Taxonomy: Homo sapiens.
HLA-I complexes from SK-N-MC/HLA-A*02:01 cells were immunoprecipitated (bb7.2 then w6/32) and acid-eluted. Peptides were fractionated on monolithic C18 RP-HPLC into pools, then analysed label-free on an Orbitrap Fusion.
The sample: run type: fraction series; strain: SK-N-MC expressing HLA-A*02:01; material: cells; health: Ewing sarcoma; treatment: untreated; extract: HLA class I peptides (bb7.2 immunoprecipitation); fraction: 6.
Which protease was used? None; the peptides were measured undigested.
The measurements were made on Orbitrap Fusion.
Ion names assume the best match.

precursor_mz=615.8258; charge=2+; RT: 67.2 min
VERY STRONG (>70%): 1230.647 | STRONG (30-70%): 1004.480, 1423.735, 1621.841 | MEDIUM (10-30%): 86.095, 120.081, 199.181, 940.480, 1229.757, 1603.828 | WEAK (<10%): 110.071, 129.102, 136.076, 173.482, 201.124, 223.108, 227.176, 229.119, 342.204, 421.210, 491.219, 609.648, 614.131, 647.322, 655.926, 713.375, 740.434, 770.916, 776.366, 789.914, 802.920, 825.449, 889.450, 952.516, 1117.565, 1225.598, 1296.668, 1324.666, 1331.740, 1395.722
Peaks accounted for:
ion	m/z
a2	199.181
b2	227.176
b3	342.204
y4	491.219
y5	647.322
b6	740.434
y6	776.366
y7-CH4SO	825.449
y7	889.450
y8-CH4SO	940.480
b8	952.516
y8	1004.480
y9	1117.565
p	1230.647
Call: ILDIERPDLM[Oxidation] - firm, 99%
Mods: oxidation on M10
Molecular formula: C53H91N13O18S
Mass error: +3.6 ppm
Share of listed intensity explained: 46%
Cleavages seen: 7 of 9
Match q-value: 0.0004
Observed mass: 1229.637 Da